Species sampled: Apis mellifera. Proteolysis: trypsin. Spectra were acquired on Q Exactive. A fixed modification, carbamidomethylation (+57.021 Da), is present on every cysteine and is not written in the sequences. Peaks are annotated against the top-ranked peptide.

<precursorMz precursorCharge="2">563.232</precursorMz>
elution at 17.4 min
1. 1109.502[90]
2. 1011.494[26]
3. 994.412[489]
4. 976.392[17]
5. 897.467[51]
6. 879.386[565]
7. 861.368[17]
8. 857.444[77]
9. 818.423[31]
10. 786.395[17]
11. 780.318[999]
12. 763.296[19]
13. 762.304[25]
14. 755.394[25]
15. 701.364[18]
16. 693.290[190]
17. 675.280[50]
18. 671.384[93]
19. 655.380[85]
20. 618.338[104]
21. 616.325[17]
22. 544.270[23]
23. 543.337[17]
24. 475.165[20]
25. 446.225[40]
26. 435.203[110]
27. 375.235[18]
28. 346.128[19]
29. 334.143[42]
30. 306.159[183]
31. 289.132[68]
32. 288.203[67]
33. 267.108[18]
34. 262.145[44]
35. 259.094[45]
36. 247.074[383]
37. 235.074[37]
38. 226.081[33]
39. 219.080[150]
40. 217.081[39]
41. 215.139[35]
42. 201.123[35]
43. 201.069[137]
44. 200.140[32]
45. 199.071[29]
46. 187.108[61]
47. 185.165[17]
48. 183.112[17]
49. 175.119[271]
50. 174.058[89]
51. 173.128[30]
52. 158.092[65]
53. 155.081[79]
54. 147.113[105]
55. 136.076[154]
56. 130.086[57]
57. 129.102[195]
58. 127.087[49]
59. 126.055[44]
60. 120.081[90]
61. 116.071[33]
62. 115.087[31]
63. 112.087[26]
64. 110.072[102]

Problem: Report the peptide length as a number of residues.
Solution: It has 9 residues.

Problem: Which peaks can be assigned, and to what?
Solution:
175.119 y1+ +R
306.159 y2+ +M
435.203 y3+ +E
693.290 y5+ +EE
780.318 y6+ +S
879.386 y7+ +V
994.412 y8+ +D
247.074 b2+ +MD
158.092 y1-NH3+
289.132 y2-NH3+
675.280 y5-H2O+
762.304 y6-H2O+
763.296 y6-NH3+
861.368 y7-H2O+
219.080 a2+
187.108 int(VS)
199.071 int(SE-H2O)
217.081 int(SE)
259.094 int(EE)
475.165 int(SEEE)
112.087 immonium R-NH3

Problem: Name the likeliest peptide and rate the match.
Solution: MDVSEEEMR (0.99)

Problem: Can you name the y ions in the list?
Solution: y1, y2, y3, y5, y6, y7 and y8.

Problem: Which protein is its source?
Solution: Uncharacterized protein LOC408695 (LOC408695, A0A7M7R306), residues 108 to 116.